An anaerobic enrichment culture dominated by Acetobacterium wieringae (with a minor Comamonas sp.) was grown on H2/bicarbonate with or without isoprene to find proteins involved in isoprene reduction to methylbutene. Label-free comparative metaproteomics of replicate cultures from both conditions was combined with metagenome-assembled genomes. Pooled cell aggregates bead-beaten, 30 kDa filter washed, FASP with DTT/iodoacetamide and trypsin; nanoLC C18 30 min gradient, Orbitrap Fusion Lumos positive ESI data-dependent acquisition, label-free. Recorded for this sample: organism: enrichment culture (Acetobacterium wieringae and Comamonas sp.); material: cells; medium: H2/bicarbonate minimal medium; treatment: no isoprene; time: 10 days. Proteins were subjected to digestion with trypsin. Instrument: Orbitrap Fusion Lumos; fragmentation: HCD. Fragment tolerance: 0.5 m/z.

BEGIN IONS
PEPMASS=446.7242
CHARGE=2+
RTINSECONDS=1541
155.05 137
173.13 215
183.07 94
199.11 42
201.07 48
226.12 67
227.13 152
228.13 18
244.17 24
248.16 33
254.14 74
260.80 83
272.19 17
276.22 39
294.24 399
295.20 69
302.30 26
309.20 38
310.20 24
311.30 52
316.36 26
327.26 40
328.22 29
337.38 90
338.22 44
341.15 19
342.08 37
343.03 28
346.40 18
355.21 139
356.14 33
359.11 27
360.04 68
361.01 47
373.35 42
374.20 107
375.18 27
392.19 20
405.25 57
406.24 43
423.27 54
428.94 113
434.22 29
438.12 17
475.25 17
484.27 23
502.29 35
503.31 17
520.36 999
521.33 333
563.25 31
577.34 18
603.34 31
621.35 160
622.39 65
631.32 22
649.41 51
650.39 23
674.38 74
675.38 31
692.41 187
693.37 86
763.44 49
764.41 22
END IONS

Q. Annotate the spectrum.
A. a2 at 173.13, b2-H2O at 183.07, b2 at 201.07, a3 at 244.17, b3-H2O at 254.14, y4++ at 260.80, b3 at 272.19, y2-H2O at 276.22, y2 at 294.24, b4-H2O at 355.21, b4-H2O iso1 at 356.14, y3-H2O at 405.25, y3 at 423.27, y4-H2O at 502.29, y4 at 520.36, y4 iso1 at 521.33, y5-H2O at 603.34, y5 at 621.35, y5 iso1 at 622.39, y6-H2O at 674.38, y6 at 692.41, y6 iso1 at 693.37, y7 at 763.44, y7 iso1 at 764.41

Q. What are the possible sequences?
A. EAATPEFK
Probability correct: 0.99

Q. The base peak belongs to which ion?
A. It is y4 at m/z 520.36: the last 4 residues (PEFK), charge 1+.

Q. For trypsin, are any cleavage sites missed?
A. There are none.

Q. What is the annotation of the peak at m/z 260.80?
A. The peak at m/z 260.80 comes from y4++, that is, the last 4 residues (PEFK), charge 2+.

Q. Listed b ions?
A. b2 and b3.